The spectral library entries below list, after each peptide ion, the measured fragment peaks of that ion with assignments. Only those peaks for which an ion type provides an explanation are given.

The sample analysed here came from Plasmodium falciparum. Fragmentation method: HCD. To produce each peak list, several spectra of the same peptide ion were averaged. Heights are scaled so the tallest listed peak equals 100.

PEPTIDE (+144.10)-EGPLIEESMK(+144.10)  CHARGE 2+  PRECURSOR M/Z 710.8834
'291.215': 100 = y1
'541.310': 65 = b4
'509.287': 54 = y3
'145.109': 41 = tag ion
'767.373': 40 = y5
'513.315': 39 = a4
'638.330': 35 = y4
'422.256': 30 = y2
'654.396': 23 = b5
'880.456': 23 = y6
'626.401': 19 = a5
'783.438': 14 = b6
'620.323': 12 = y4-H2O
'701.877': 11 = precursor-H2O++
'749.360': 11 = y5-H2O
'331.174': 9 = b2
'1147.615': 8 = y9
'912.479': 7 = b7
Confidence: 0.99

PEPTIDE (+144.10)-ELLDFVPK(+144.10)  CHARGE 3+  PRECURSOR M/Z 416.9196
'388.270': 100 = y2
'615.351': 83 = b4
'291.216': 76 = y1
'274.153': 36 = b1
'194.639': 33 = y2++
'387.239': 28 = b2
'145.109': 23 = tag ion
'500.323': 18 = b3
'246.158': 11 = a1
'472.328': 7 = a3
'762.421': 5 = b5
'734.426': 4 = a5
'370.259': 4 = y2-H2O
'359.243': 4 = a2
'597.341': 2 = b4-H2O
'274.189': 1 = y1-NH3
Confidence: 0.99